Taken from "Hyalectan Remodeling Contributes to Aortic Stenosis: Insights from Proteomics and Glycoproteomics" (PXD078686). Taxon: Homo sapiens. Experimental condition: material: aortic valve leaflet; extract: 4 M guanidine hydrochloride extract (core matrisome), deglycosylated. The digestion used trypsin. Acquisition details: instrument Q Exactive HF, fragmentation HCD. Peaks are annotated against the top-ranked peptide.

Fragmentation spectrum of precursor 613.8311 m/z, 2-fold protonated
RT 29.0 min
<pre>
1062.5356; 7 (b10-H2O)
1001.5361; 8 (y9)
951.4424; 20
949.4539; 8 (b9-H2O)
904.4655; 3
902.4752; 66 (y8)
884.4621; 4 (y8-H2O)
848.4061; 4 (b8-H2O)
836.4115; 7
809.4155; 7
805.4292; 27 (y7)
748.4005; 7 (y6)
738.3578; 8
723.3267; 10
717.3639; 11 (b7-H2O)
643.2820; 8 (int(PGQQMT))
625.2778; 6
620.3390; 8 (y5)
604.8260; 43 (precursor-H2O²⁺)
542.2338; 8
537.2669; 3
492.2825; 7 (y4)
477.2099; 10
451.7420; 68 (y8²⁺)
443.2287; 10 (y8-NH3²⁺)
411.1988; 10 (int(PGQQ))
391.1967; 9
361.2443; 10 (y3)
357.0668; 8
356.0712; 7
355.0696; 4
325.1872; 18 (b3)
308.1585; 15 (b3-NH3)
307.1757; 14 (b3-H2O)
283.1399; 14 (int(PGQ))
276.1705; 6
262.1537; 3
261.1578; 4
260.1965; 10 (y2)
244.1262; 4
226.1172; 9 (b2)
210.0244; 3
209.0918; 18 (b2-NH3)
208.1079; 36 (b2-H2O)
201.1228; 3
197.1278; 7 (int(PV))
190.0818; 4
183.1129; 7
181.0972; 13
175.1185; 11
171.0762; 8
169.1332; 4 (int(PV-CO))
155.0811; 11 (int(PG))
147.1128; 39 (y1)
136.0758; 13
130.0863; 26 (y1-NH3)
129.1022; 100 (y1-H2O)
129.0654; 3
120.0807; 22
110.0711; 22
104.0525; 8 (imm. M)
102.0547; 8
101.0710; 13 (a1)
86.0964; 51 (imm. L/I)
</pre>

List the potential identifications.
QPVPGQQMTLK
Confidence: 99%

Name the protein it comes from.
Complement C3 (C3, P01024), residues 574 to 584.